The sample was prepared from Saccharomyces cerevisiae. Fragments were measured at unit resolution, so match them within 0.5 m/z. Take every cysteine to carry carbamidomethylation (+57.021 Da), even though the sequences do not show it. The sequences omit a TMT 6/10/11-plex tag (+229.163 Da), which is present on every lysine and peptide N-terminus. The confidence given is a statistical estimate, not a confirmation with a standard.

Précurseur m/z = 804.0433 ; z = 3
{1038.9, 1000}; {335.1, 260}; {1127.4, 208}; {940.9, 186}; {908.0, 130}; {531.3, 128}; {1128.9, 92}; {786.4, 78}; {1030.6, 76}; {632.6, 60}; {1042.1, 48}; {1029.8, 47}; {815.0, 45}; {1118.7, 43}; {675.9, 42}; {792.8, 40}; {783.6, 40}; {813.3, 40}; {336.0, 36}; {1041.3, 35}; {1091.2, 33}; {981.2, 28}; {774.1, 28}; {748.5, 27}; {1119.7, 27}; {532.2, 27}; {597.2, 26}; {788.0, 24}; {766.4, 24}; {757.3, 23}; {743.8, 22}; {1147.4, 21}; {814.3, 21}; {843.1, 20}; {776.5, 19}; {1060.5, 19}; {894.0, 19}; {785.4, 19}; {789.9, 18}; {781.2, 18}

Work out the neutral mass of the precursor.
2409.108 Da, where the mass equals 3 times (m/z − 1.00728).

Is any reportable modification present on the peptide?
Modifications to report: none.

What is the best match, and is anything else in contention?
1) VSDKCSQSYNGEFDCR	near certain

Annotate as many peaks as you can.
y2	335.1
y4	597.2
y8	1060.5
y9	1147.4
b3	531.3
b7++	632.6
b8++	675.9
b9++	757.3
b11++	843.1
b13++	981.2
b14++	1038.9
b5-H2O	1030.6
b3 isotope	532.2